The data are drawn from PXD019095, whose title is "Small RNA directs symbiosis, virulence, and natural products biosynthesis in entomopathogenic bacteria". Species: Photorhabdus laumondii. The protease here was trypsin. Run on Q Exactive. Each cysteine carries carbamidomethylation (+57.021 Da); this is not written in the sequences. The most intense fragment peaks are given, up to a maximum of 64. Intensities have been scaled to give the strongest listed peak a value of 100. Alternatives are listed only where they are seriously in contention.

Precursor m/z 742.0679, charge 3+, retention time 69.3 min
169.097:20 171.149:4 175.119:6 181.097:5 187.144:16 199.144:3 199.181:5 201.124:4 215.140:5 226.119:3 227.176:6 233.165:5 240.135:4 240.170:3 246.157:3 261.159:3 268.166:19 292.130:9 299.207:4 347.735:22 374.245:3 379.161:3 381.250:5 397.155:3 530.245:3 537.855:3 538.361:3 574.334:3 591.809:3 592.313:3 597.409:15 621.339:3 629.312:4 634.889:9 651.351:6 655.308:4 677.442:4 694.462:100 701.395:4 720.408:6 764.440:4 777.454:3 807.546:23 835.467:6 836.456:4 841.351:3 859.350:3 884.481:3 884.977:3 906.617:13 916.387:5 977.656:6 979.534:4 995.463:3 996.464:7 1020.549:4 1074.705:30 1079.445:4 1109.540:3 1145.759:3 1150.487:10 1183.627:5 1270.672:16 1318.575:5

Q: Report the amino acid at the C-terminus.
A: Arginine, symbol R.

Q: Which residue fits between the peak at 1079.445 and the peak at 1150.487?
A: Delta = 71.042; match: alanine (A) (residue mass 71.037).

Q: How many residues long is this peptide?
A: The peptide is 20 residues long.

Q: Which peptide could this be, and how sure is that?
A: YQSYIGM(ox)GYAPAVLPPVILR (0.99)

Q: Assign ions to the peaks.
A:
- 175.119: y1
- 597.409: y5
- 299.207: y5(2+)
- 694.462: y6
- 347.735: y6(2+)
- 807.546: y7
- 906.617: y8
- 977.656: y9
- 1074.705: y10
- 537.855: y10(2+)
- 292.130: b2
- 379.161: b3
- 655.308: b5
- 916.387: b8
- 1079.445: b9
- 1150.487: b10
- 1318.575: b12
- 677.442: y6-17
- 841.351: b7-18
- 169.097: internal-AP
- 199.181: internal-IL-28
- 227.176: internal-IL
- 240.135: internal-APA
- 268.166: internal-PAV
- 381.250: internal-PAVL
- 538.361: y10(2+) M+1

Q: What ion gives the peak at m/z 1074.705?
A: The peak at m/z 1074.705 is the ion y10, which here means the last 10 residues (PAVLPPVILR), charge 1+.